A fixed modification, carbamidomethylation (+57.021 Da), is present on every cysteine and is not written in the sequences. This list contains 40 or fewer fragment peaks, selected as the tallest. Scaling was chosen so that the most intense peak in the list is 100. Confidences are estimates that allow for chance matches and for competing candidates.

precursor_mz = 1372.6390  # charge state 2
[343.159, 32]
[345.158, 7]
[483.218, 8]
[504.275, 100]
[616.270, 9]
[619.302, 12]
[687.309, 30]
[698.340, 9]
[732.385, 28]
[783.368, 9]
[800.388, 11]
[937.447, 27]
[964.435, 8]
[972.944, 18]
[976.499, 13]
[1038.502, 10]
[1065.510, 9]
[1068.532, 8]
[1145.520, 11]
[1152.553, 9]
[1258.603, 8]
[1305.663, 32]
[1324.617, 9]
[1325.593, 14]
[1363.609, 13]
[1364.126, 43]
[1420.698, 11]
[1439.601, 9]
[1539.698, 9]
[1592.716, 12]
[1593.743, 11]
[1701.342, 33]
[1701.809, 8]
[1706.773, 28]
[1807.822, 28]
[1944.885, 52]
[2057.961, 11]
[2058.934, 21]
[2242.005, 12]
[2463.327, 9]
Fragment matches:
504.28  y_4
619.30  y_5
732.39  y_6
976.50  y_8
1305.66  y_11
1420.70  y_12
1592.72  y_14
1706.77  y_15
1807.82  y_16
1944.89  y_17
972.94  y_17^2
2057.96  y_18
343.16  b_3
616.27  b_5
687.31  b_6
800.39  b_7
937.45  b_8
1038.50  b_9
1152.55  b_10
1439.60  b_13
964.44  y_17-17^2
783.37  b_7-17
1363.61  parent-18^2
1364.13  parent-17^2
345.16  internal-LCA
Sequence: NDILCAIHTNGDDSIEMILDSIER
Reliability: 90%
Modifications: only the fixed ones
Formula: C113H186N32O43S2
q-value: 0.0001
Order taken from the database: N1-I3, L4-C5, G11-D12, S14-E16, M17-I18, S21-R24

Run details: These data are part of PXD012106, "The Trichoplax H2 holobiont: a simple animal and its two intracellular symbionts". The sample was prepared from Trichoplax sp. H2. Experimental condition: material: whole animals. Enzyme used for proteolysis: trypsin. For these measurements the instrument was Q Exactive and fragmentation was done by HCD.